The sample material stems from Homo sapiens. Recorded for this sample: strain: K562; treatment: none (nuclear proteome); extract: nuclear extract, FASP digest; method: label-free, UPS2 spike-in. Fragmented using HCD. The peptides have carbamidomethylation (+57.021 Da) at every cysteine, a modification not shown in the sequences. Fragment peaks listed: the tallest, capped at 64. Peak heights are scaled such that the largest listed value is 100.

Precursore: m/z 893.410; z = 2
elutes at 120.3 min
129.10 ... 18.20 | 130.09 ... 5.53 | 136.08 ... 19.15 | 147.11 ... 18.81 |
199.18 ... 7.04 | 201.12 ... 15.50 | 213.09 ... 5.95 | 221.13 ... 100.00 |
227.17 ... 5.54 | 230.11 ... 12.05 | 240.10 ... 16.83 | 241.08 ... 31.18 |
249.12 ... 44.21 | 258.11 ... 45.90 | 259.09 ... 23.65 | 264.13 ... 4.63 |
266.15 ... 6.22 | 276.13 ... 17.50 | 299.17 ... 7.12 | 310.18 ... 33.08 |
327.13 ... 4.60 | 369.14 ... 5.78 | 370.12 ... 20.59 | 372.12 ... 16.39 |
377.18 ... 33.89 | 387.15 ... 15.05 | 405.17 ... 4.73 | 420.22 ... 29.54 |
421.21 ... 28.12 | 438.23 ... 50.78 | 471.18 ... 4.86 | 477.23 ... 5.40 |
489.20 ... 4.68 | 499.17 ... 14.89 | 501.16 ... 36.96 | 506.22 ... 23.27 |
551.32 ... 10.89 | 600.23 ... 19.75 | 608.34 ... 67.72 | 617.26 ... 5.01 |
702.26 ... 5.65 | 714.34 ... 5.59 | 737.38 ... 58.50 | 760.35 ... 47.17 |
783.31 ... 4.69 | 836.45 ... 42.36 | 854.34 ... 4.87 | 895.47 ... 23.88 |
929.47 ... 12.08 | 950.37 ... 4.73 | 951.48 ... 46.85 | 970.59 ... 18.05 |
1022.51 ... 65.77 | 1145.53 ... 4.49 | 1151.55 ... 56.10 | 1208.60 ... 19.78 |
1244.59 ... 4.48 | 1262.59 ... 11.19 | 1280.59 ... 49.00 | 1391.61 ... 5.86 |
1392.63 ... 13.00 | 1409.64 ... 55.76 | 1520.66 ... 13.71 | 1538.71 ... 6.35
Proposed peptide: TFQEEEADVEGIQYK
Confidence: 0.99
Alternative assignments: none found
Share of listed intensity explained: 75%
Source protein: Nucleoporin Nup37 (NUP37, Q8NFH4)
Species: Homo sapiens
Observed mass: 1784.805 Da
Order not fixed by the main ion series: T1-F2
Assignments:
| m/z | ion |
|---|---|
| 129.10 | y1-H2O |
| 130.09 | y1-NH3 |
| 136.08 | Y immonium |
| 147.11 | y1 |
| 221.13 | a2 |
| 230.11 | int(QE-CO) |
| 240.10 | int(QE-H2O) |
| 249.12 | b2 |
| 258.11 | int(QE) |
| 276.13 | int(FQ) |
| 299.17 | int(GIQ) |
| 310.18 | y2 |
| 369.14 | int(QEE-H2O) |
| 377.18 | b3 |
| 387.15 | int(QEE) |
| 405.17 | int(FQE) |
| 420.22 | y3-H2O |
| 421.21 | y3-NH3 |
| 438.23 | y3 |
| 489.20 | b4-NH3 |
| 506.22 | b4 |
| 551.32 | y4 |
| 608.34 | y5 |
| 617.26 | b5-H2O |
| 737.38 | y6 |
| 760.35 | y13-H2O²⁺ |
| 836.45 | y7 |
| 950.37 | b8 |
| 951.48 | y8 |
| 1022.51 | y9 |
| 1151.55 | y10 |
| 1262.59 | y11-H2O |
| 1280.59 | y11 |
| 1409.64 | y12 |
| 1520.66 | y13-NH3 |